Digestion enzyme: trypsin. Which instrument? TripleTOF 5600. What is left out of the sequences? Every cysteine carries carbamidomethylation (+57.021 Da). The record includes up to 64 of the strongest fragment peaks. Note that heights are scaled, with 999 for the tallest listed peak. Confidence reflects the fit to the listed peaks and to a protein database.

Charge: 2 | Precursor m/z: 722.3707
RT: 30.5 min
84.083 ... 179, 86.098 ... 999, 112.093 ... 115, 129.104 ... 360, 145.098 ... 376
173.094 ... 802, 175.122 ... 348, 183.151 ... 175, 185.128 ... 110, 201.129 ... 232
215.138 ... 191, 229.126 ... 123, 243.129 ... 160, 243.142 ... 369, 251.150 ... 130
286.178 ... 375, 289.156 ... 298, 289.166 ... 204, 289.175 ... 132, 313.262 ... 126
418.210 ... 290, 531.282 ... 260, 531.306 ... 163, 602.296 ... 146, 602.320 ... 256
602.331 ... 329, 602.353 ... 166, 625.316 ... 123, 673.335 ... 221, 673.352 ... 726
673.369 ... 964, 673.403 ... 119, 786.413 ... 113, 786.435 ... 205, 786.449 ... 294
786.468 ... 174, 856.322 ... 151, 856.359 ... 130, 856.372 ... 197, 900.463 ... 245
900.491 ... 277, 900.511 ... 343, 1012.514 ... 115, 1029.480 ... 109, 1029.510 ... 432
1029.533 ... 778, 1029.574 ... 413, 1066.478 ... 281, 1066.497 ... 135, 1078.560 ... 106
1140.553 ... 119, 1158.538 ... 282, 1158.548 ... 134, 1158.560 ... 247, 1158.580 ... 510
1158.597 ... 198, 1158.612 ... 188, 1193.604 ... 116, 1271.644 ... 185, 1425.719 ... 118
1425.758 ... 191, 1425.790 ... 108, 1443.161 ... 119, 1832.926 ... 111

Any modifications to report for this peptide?
The answer is no.

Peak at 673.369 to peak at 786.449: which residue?
Gap of 113.080 observed, consistent with residue mass 113.084 for leucine or isoleucine (L/I).

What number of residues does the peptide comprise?
Its length is 14 residues.

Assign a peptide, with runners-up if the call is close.
- TALEENLAALEGGR (very strong)

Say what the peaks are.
[(86.098, "immonium L/I"), (145.098, "a2"), (173.094, "b2"), (175.122, "y1"), (185.128, "int. AL"), (286.178, "b3"), (289.166, "y3"), (418.210, "y4"), (531.282, "y5"), (602.331, "y6"), (673.369, "y7"), (786.449, "y8"), (900.491, "y9"), (1012.514, "y10-NH3"), (1029.533, "y10"), (1140.553, "y11-H2O"), (1158.580, "y11"), (1271.644, "y12")]